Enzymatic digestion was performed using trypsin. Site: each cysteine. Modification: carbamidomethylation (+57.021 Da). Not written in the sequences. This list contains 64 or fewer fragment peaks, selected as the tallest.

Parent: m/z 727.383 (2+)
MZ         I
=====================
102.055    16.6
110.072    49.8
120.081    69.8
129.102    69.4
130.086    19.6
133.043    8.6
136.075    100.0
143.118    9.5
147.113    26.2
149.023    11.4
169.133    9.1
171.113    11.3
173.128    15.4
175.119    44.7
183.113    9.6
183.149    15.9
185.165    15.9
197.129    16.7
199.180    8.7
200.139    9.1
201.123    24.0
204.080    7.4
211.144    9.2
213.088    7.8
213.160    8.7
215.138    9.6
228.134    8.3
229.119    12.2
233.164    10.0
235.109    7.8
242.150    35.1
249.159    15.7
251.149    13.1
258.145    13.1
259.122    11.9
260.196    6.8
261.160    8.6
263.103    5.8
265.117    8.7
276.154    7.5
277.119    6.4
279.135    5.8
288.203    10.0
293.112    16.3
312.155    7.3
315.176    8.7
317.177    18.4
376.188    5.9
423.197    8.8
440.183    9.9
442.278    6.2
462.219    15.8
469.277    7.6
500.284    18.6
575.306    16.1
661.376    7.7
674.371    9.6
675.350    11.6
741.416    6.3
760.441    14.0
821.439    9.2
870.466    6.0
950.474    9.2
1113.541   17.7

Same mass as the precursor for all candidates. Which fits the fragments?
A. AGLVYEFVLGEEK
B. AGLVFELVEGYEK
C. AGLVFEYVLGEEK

Answer: A
Compare the matched b and y ions: 9 for A, 4 for B and 7 for C.

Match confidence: near certain
Annotation:
* 147.11 = y1
* 276.15 = y2
* 462.22 = y4
* 575.31 = y5
* 674.37 = y6
* 821.44 = y7
* 950.47 = y8
* 1113.54 = y9
* 242.15 = b3
* 129.10 = y1-H2O
* 130.09 = y1-NH3
* 258.15 = y2-H2O
* 376.19 = EFV internal
* 440.18 = YEF internal
* 102.06 = imm E
* 120.08 = imm F
* 136.08 = imm Y